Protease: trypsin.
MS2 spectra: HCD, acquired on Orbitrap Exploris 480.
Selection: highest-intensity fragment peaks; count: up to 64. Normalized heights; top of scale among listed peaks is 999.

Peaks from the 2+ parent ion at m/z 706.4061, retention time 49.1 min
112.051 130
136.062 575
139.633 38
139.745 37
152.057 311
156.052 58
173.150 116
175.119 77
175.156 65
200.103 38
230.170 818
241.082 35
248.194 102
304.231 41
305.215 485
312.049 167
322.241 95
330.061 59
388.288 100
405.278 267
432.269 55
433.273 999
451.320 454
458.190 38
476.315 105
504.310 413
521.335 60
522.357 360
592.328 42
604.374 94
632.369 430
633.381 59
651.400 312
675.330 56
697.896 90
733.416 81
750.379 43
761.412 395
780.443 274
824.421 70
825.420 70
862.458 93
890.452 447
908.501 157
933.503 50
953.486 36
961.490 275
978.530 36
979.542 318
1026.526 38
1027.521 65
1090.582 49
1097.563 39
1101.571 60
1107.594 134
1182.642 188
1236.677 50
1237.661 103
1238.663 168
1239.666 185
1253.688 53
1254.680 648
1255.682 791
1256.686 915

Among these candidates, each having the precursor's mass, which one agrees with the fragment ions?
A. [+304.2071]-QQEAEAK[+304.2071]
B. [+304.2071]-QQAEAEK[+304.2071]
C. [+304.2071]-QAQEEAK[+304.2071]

Selected: C, [+304.2071]-QAQEEAK[+304.2071]. b and y ions matched to peaks: 8 for A, 8 for B and 12 for C.

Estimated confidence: confident, 99%
Fragment annotation: 451.320 -> y1; 522.357 -> y2; 651.400 -> y3; 780.443 -> y4; 908.501 -> y5; 979.542 -> y6; 433.273 -> b1; 504.310 -> b2; 632.369 -> b3; 761.412 -> b4; 890.452 -> b5; 961.490 -> b6; 405.278 -> a1; 476.315 -> a2; 604.374 -> a3; 733.416 -> a4; 862.458 -> a5; 697.896 -> prec-NH3²⁺; 200.103 -> int. AQ; 458.190 -> int. AQEE; 305.215 -> whole tag